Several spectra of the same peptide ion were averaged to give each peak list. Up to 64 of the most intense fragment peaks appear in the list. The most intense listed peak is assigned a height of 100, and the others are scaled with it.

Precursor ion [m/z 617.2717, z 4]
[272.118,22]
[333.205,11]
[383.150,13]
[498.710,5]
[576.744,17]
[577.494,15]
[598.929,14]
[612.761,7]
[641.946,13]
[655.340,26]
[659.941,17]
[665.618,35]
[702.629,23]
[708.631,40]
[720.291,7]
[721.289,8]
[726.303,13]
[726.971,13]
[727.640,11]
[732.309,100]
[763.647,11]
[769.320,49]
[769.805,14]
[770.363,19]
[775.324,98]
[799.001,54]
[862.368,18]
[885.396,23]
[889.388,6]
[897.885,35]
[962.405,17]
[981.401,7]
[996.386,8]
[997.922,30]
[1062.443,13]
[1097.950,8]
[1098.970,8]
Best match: AAEAEAEAGKEEEHEDDGGAHVSK (prob. 99%)
Mods: none; Order taken from the database: G9-K10, E11-E15, G18-H21, V22-K24
Interpreted peaks:
| m/z | ion |
|---|---|
| 732.31 | y21+++ |
| 775.32 | y22+++ |
| 799.00 | y23+++ |
| 708.63 | y20+++ |
| 665.62 | y19+++ |
| 897.89 | y17++ |
| 997.92 | y19++ |
| 655.34 | y7 |
| 885.40 | y9 |
| 272.12 | b3 |
| 770.36 | y8 |
| 862.37 | y16++ |
| 962.41 | y18++ |
| 769.81 | y14++ |
| 598.93 | y17+++ |
| 641.95 | y18+++ |
| 1062.44 | y20++ |
| 333.21 | y3 |
| 1097.95 | y21++ |
| 612.76 | parent-H2O++++ |
| 498.71 | y10-H2O++ |

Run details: Sample source (organism): Zea mays. Precursor fragmentation: CID.